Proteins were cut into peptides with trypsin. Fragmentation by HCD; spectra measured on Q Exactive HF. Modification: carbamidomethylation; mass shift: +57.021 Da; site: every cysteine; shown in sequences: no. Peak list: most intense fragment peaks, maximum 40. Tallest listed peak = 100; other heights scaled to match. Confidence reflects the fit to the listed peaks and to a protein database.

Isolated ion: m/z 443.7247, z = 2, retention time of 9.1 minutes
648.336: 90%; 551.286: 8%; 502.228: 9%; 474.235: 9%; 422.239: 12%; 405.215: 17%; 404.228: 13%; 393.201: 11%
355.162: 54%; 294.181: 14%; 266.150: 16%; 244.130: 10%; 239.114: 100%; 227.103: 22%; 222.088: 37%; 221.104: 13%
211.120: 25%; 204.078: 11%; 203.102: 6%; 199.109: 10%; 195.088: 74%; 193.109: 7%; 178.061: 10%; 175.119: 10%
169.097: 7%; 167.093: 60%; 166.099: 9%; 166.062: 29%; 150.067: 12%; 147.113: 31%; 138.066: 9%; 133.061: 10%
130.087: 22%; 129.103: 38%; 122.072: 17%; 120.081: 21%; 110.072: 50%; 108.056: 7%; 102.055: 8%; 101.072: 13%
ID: THPEQFK
Confidence: 99%
Chemical formula: C40H59N11O12; Monoisotopic mass: 885.4345 Da; Error: +0.4 ppm; Explained intensity: 62%; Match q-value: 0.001; Observed mass: 885.435 Da; Order not fixed by the main ion series: none
Explained peaks: 101.072 Imm-Q | 102.055 Imm-E | 110.072 Imm-H | 120.081 Imm-F | 129.103 y1-18 | 130.087 y1-17 | 147.113 y1 | 199.109 internal PE-28 | 211.120 a2 | 221.104 b2-18 | 227.103 internal PE | 239.114 b2 | 294.181 y2 | 355.162 internal PEQ | 393.201 y6^2+ | 404.228 y3-18 | 405.215 y3-17 | 422.239 y3 | 502.228 internal PEQF | 551.286 y4 | 648.336 y5